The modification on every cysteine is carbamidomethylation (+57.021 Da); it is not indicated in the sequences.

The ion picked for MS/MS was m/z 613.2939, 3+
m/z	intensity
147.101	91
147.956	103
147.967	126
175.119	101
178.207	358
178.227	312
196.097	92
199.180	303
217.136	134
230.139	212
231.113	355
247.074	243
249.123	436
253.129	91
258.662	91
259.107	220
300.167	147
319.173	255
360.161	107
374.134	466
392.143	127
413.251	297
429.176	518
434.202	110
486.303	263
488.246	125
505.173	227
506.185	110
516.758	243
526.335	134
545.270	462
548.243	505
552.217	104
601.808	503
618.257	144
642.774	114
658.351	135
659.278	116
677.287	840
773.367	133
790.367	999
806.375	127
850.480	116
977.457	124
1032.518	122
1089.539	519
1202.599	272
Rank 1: EFDMILGK[+114.0429]LENDGSR (prob. 0.99)
Modifications: a diglycine remnant of ubiquitin on K8
Elemental formula: C77H124N22O28S
Protein match: Nuclear pore complex protein Nup93 (NUP93, Q8N1F7)
Location: 579-593
Organism: Homo sapiens
Neutral mass: 1836.860 Da
Order taken from the database: E1-D3, G13-S14
Fragment ions: {"175.119": "y1", "319.173": "y3", "434.202": "y4", "548.243": "y5", "677.287": "y6", "790.367": "y7", "1032.518": "y8", "516.758": "y8^2", "1089.539": "y9", "545.270": "y9^2", "1202.599": "y10", "601.808": "y10^2", "658.351": "y11^2", "392.143": "b3", "806.375": "b7", "659.278": "y6-18", "259.107": "b2-18", "374.134": "b3-18", "505.173": "b4-18", "618.257": "b5-18", "249.123": "a2", "247.074": "int. DM", "300.167": "int. GK[+114.0429]", "360.161": "int. DMI", "413.251": "int. LGK[+114.0429]", "526.335": "int. ILGK[+114.0429]"}

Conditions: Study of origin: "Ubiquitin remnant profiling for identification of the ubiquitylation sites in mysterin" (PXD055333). The sample originates from Homo sapiens. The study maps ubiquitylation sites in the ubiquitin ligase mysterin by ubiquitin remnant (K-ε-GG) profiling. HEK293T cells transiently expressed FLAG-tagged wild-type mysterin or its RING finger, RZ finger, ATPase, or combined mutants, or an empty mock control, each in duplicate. Experimental condition: strain: HEK293T; material: cells; genotype: mysterin ATPase mutant (K2426A/K2775A) overexpression; extract: K-ε-GG ubiquitin remnant peptide enrichment. Digested with trypsin. Acquisition: HCD on Orbitrap Fusion Lumos.